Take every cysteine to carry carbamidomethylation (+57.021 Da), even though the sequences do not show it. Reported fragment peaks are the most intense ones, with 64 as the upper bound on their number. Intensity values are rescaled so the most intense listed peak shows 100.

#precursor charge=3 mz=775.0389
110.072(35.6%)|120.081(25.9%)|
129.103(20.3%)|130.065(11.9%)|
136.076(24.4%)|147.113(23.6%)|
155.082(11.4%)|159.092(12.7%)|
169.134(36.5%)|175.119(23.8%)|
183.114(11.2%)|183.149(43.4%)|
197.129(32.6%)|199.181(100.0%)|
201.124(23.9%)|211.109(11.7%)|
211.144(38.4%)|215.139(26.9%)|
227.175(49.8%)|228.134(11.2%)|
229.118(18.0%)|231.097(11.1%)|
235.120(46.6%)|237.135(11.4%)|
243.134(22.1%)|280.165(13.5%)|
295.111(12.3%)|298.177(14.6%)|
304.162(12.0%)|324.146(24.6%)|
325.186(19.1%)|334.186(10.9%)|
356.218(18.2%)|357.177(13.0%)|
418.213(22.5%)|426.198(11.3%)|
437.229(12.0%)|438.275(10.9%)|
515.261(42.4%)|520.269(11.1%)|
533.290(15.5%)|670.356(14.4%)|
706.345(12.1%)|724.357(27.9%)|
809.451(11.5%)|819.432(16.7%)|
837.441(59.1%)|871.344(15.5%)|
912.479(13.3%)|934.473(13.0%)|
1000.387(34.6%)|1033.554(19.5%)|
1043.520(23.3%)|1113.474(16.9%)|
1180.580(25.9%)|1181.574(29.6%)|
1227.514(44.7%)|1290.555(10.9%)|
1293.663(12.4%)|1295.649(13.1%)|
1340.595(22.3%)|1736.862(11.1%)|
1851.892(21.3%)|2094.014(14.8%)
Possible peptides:
1) HWLTWLPVTEDTEEAPHVY (confidence 90%)
Elemental formula: C109H151N25O32; Precursor mass error: -0.4 ppm; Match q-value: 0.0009; Precursor neutral mass: 2322.095 Da; Specificity: one end was not made by the enzyme; Order taken from the database: H1-W2, T4-W5, P7-V8, T9-A15, H17-Y19
Annotation:
mz,ion
110.072,imm. H
136.076,imm. Y
159.092,imm. W
280.165,internal-PVT-18
298.177,internal-PVT
324.146,b2
334.186,internal-PHV
418.213,y3
437.229,b3
515.261,y4
520.269,b4-18
706.345,b5-18
724.357,b5
809.451,a6
819.432,b6-18
837.441,b6
1033.554,b8
1290.555,y11

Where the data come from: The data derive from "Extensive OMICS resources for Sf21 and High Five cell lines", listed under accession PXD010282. Species in the dataset: Spodoptera frugiperda and Trichoplusia ni. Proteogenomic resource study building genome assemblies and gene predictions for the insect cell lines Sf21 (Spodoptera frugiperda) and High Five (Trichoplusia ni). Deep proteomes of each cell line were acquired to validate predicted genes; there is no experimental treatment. Sample conditions: strain: Sf21; material: cells; extract: tryptic peptides, high pH reversed-phase prefractionated; method: MaxQuant Andromeda peak list, HCD FTMS. Enzymatic digestion was performed using trypsin. The peak lists were processed by MaxQuant, which moves fragments of known charge to their 1+ m/z.